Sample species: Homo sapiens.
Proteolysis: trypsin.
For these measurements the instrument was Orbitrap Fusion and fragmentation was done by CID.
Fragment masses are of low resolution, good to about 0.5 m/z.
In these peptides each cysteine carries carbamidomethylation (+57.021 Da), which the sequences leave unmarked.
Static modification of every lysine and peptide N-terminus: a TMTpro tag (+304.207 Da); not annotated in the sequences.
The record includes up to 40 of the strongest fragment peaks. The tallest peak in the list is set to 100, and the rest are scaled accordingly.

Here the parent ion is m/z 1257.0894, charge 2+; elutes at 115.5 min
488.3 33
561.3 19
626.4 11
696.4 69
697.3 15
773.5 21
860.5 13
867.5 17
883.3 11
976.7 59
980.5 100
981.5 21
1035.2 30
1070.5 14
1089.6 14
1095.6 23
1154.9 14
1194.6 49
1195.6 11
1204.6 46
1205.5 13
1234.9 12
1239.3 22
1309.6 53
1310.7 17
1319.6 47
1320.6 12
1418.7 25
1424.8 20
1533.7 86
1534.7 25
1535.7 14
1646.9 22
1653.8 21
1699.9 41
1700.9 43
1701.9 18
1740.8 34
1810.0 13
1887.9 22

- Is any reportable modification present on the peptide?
  No, there is none to report.

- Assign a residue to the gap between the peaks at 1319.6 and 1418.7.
  The difference is 99.1, which corresponds to valine (V), residue mass 99.1.

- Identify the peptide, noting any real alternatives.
    GTYFSTQDDVDLYTDSEPR (0.99)

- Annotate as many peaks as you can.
  488.3 y4+ | 867.5 y7+ | 980.5 y8+ | 1095.6 y9+ | 1194.6 y10+ | 1309.6 y11+ | 1424.8 y12+ | 1653.8 y14+ | 1740.8 y15+ | 1887.9 y16+ | 626.4 b3+ | 773.5 b4+ | 860.5 b5+ | 1089.6 b7+ | 1204.6 b8+ | 1319.6 b9+ | 1418.7 b10+ | 1533.7 b11+ | 1646.9 b12+ | 1810.0 b13+ | 981.5 y8+ M+1 | 1195.6 y10+ M+1 | 1205.5 b8+ M+1 | 1310.7 y11+ M+1 | 1320.6 b9+ M+1

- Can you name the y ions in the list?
  y4, y7, y8, y9, y10, y11, y12, y14, y15 and y16.

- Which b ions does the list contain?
  b3, b4, b5, b7, b8, b9, b10, b11, b12 and b13.

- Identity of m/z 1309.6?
  Ion y11+ is the peak at m/z 1309.6: the last 11 residues (DVDLYTDSEPR), charge 1+.

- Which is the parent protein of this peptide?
  Spermatogenesis-associated protein 2 (SPATA2, Q9UM82), residues 326 to 344.